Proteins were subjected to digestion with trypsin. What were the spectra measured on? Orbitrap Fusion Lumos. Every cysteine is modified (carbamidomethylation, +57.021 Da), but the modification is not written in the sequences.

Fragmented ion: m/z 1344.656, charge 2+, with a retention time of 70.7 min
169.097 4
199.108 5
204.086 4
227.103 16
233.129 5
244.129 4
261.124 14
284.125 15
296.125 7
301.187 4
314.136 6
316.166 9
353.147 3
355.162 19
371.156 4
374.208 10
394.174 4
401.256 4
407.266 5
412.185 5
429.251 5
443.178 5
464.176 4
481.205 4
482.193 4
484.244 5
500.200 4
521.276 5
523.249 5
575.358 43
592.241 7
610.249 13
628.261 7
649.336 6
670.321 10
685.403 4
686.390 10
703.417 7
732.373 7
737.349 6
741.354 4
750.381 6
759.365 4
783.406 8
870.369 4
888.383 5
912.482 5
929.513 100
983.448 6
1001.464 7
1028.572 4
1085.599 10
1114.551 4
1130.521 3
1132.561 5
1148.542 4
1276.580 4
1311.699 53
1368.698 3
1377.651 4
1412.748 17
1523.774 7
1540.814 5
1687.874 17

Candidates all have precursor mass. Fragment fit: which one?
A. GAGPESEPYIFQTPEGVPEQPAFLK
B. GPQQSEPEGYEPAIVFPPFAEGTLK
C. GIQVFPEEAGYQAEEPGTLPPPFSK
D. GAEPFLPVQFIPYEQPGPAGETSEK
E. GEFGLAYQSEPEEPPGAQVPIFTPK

Selected: A, GAGPESEPYIFQTPEGVPEQPAFLK. Matches among the b and y ions: 17 for A, 0 for B, 0 for C, 1 for D and 0 for E.

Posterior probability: 90%
Explained peaks: 407.266 -> y_3+; 575.358 -> y_5+; 703.417 -> y_6+; 929.513 -> y_8+; 1028.572 -> y_9+; 1085.599 -> y_10+; 1311.699 -> y_12+; 1412.748 -> y_13+; 1540.814 -> y_14+; 1687.874 -> y_15+; 412.185 -> b_5+; 628.261 -> b_7+; 888.383 -> b_9+; 1001.464 -> b_10+; 1148.542 -> b_11+; 1276.580 -> b_12+; 1377.651 -> b_13+; 686.390 -> y_6-NH3+; 912.482 -> y_8-NH3+; 1523.774 -> y_14-NH3+; 394.174 -> b_5-H2O+; 481.205 -> b_6-H2O+; 610.249 -> b_7-H2O+; 870.369 -> b_9-H2O+; 983.448 -> b_10-H2O+; 1130.521 -> b_11-H2O+; 169.097 -> PA internal; 199.108 -> TP internal; 227.103 -> PE internal; 233.129 -> PY-CO internal; 261.124 -> PY internal; 284.125 -> GPE internal; 296.125 -> PES-H2O internal; 314.136 -> PES internal; 316.166 -> PAF internal; 355.162 -> PEQ internal; 371.156 -> GPES internal; 374.208 -> PYI internal; 429.251 -> PAFL internal; 443.178 -> PESE internal; 521.276 -> PYIF internal; 649.336 -> PYIFQ internal; 670.321 -> PEQPAF internal; 750.381 -> PYIFQT internal